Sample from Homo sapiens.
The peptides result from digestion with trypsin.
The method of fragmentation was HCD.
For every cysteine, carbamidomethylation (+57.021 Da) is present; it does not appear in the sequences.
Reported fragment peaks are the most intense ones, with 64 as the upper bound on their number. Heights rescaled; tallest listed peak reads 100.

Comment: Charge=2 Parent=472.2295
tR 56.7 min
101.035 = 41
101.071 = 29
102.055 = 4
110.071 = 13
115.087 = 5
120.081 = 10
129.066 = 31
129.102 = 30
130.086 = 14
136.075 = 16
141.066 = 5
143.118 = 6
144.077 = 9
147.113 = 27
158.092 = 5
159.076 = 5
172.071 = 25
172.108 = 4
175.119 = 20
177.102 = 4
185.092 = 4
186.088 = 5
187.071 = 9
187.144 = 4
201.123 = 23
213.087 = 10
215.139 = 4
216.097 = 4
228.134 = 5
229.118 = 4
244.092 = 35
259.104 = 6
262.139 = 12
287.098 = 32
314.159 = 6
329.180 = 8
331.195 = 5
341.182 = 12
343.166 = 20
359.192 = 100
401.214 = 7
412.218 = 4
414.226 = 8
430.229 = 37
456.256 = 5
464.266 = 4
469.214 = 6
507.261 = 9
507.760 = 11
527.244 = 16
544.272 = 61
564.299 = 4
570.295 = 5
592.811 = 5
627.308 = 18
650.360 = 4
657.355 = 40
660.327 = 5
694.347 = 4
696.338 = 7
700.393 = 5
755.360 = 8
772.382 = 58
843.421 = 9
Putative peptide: [Carbamyl]-GADINAPDK (very high, 99%)
Formula: C38H62N12O16; Calculated mass: 942.4407 Da; Precursor mass error: +4.0 ppm; Cleavages seen: 8 of 8; Protein match: Myotrophin (MTPN, P58546); Location: 58-66; Organism: Homo sapiens; Neutral mass: 942.444 Da
Peak identities:
101.035: b1
129.102: y1-H2O
130.086: y1-NH3
144.077: a2
147.113: y1
158.092: NA-CO internal
159.076: AD-CO internal
172.071: b2
185.092: PD-CO internal
186.088: NA internal
187.071: AD internal
201.123: DI-CO internal
213.087: PD internal
228.134: IN internal
229.118: DI internal
259.104: a3
262.139: y2
287.098: b3
329.180: y6²⁺
341.182: y3-H2O
359.192: y3
412.218: y4-H2O
430.229: y4
527.244: y5-NH3
544.272: y5
657.355: y6
755.360: y7-NH3
772.382: y7
843.421: y8